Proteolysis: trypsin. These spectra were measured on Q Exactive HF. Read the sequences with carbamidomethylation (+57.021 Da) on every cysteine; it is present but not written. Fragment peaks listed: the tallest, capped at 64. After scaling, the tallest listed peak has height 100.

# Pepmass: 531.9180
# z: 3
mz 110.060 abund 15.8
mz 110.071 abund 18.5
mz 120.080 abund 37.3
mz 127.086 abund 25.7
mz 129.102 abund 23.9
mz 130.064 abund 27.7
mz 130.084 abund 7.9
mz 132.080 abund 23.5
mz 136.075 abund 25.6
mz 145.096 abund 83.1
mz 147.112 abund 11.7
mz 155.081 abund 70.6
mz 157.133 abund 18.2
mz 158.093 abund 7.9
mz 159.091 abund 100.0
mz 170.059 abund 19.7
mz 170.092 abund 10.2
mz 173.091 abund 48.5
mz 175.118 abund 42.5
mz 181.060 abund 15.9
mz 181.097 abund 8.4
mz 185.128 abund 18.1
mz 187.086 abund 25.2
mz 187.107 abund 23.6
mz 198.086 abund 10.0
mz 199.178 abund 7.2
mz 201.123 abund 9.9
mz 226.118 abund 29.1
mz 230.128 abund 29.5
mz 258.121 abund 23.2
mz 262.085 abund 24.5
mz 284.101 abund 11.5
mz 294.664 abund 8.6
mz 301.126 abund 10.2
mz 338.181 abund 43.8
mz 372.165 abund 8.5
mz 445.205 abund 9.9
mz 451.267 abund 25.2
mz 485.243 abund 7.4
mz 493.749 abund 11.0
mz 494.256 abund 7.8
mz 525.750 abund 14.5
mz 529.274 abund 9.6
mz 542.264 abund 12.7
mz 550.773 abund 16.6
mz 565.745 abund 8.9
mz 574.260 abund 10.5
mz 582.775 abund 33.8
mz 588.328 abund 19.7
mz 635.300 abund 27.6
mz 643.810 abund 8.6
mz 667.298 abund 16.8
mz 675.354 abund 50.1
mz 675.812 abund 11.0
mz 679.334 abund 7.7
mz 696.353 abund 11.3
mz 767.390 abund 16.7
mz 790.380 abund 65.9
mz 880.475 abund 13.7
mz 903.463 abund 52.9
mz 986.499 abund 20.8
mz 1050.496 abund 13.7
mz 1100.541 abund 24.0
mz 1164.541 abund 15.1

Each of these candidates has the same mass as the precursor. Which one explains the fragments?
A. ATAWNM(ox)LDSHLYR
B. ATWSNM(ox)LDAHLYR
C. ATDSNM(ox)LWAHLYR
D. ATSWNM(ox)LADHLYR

Answer: A

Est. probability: 99%
Fragment annotation: 175.118: y1 | 338.181: y2 | 451.267: y3 | 588.328: y4 | 294.664: y4^2+ | 675.354: y5 | 790.380: y6 | 903.463: y7 | 1050.496: y8 | 525.750: y8^2+ | 1164.541: y9 | 582.775: y9^2+ | 675.812: y10^2+ | 173.091: b2 | 158.093: y1-NH3 | 986.499: y8-CH4SO | 1100.541: y9-CH4SO | 550.773: y9-CH4SO^2+ | 574.260: y9-NH3^2+ | 643.810: y10-CH4SO^2+ | 667.298: y10-NH3^2+ | 155.081: b2-H2O | 226.118: b3-H2O | 145.096: a2 | 230.128: int AW-CO | 258.121: int AW | 262.085: int NM(ox) | 301.126: int WN | 372.165: int AWN | 110.071: imm(H) | 136.075: imm(Y) | 159.091: imm(W)